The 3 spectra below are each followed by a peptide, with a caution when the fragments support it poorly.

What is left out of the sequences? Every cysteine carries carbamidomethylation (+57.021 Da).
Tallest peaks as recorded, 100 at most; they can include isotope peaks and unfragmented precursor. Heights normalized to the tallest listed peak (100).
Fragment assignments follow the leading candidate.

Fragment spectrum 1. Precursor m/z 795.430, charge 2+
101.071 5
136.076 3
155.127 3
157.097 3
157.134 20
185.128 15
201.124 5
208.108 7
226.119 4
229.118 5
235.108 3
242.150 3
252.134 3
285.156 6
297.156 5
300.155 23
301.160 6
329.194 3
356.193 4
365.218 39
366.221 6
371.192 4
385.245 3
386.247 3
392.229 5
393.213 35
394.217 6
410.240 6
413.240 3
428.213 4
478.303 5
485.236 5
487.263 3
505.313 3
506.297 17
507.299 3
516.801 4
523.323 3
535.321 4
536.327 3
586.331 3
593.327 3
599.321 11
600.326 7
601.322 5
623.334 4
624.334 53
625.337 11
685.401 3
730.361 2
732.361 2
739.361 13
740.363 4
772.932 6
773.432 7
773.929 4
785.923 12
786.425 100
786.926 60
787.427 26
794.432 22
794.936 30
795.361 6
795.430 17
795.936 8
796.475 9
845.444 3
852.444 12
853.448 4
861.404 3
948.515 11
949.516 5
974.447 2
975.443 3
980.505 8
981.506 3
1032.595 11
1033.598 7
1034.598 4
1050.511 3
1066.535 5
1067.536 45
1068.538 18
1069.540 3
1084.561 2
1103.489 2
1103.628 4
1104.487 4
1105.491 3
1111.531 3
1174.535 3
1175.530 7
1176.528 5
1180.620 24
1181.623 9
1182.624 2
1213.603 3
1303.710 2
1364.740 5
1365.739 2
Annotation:
mz,ion
785.923,p-H2O++
786.425,p-NH3++
794.936,p++
101.071,Imm-Q
786.926,p-NH3++ iso1
787.427,p-NH3++ iso2
Suggested sequence: KPALLSQIDAEFEK via the M+1 peak, probability 25%; else KPALLSQ[Deamidated]IDAEFEK, probability 20%
Either deamidation, or the instrument picked a heavier isotope.

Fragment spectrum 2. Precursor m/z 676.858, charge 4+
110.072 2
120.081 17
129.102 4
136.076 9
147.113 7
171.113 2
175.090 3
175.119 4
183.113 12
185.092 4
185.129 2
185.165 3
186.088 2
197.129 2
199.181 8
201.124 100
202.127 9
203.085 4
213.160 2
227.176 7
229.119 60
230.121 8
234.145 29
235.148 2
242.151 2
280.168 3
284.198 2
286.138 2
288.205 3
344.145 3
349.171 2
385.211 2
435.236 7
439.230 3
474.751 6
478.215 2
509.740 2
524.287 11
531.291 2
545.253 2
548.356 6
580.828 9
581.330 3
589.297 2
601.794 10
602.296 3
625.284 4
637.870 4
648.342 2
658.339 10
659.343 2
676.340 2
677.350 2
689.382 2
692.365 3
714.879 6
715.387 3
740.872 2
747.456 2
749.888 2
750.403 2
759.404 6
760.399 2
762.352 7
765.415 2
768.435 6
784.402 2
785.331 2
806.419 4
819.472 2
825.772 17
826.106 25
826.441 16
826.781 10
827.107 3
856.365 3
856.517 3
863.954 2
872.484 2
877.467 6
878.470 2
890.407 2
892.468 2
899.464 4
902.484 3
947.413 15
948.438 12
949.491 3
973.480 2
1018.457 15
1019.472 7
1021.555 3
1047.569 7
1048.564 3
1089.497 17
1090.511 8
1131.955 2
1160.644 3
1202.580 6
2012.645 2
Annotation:
mz,ion
147.113,y1 +K
234.145,y2 +S
349.171,y3 +D
175.090,y3++
478.215,y4 +E
625.284,y5 +F
890.407,y7 +QH
1018.457,y9 +AG
1089.497,y10 +A
545.253,y10++
1202.580,y11 +I
601.794,y11++
658.339,y12++ +L
439.230,y12+++
714.879,y13++ +L
892.468,y17++
825.772,y24+++
229.119,b2 +VE
129.102,y1-H2O
201.124,a2
171.113,internal GI
185.092,internal PS
185.129,internal IA
185.165,internal VL-CO
186.088,internal NA
199.181,internal LL-CO
213.160,internal VL
227.176,internal LL
242.151,internal AAV
284.198,internal AVL
435.236,internal PSLH
110.072,Imm-H
120.081,Imm-F
202.127,a2 iso1
230.121,b2 iso1
235.148,y2 iso1
602.296,y11++ iso1
826.106,y24+++ iso1
826.441,y24+++ iso2
826.781,y24+++ iso3
Suggested sequence: VEPSLHSGINAAVLLIAAGQHFEDSK via the M+1 peak, probability 90%
Bond coverage: 13 of 25; Taxon: Homo sapiens; Order not fixed by the main ion series: V1-E2, P3-I9, N10-V13, A18-G19, Q20-H21

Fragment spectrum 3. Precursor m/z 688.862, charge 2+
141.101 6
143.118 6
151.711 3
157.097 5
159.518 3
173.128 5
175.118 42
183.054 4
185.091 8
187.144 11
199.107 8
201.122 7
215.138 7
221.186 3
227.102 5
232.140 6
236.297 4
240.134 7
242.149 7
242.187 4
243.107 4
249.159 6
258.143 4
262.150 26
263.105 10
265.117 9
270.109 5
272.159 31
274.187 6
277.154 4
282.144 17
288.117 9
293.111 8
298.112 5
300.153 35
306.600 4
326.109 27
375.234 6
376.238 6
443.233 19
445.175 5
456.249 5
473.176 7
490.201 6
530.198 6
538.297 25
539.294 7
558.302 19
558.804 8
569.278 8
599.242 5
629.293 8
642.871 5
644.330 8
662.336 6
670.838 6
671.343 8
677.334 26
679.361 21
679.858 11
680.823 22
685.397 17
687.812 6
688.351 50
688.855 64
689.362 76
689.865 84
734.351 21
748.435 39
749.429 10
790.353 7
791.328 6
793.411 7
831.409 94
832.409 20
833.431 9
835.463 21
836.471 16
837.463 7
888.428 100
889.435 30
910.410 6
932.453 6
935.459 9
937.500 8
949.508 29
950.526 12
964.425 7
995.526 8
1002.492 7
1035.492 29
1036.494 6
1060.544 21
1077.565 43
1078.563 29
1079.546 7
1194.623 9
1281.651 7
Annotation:
mz,ion
175.118,y1 +R
262.150,y2 +S
375.234,y3 +I
538.297,y4 +Y
748.435,y6 +PI
835.463,y7 +S
949.508,y8 +N
1077.565,y9 +Q
300.153,b2 +[Acetyl]-KE
629.293,b5 +QNS
1002.492,b8 +PIY
1060.544,y9-NH3
282.144,b2-H2O
143.118,a1
272.159,a2
688.855,p++
689.362,p++ iso1
689.865,p++ iso2
836.471,y7 iso1
1078.563,y9 iso1
Suggested sequence: [Acetyl]-KEQNSPIYISR, probability 98%
Bond coverage: 8 of 10; Order not fixed by the main ion series: K1-E2, P6-I7

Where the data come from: Sample species: Homo sapiens. Fragmented using HCD.